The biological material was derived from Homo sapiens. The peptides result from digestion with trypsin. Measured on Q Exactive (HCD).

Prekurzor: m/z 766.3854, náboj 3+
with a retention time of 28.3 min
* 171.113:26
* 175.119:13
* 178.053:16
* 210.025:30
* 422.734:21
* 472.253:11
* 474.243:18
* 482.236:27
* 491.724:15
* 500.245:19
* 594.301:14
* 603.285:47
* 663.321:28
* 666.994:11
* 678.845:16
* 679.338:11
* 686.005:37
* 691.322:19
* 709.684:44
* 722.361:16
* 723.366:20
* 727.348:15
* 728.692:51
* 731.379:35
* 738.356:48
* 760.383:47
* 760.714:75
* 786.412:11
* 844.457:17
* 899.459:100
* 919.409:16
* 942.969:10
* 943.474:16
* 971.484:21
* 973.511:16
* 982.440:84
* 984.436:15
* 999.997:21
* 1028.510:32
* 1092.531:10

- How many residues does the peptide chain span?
  Its length is 23 residues.

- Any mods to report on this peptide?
  None to report.

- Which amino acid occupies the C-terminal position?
  R, that is, arginine.

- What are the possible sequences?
  LGAGGGSPEKSPSAQELKEQGNR
P(correct): 0.99

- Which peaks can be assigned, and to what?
  899.459 → y16^2
760.714 → precursor-NH3^3
728.692 → y22^3
760.383 → precursor-H2O^3
603.285 → y5
709.684 → y21^3
686.005 → y20^3
731.379 → y6
1028.510 → y20^2
482.236 → b7-H2O
171.113 → b2
999.997 → y19^2
971.484 → y18^2
422.734 → y7^2
500.245 → b7
474.243 → y4
844.457 → y7
943.474 → y17^2 13C
678.845 → y12^2
722.361 → y13^2
973.511 → y8
727.348 → b16^2
175.119 → y1
472.253 → a7
786.412 → y14^2
1092.531 → y22^2
942.969 → y17^2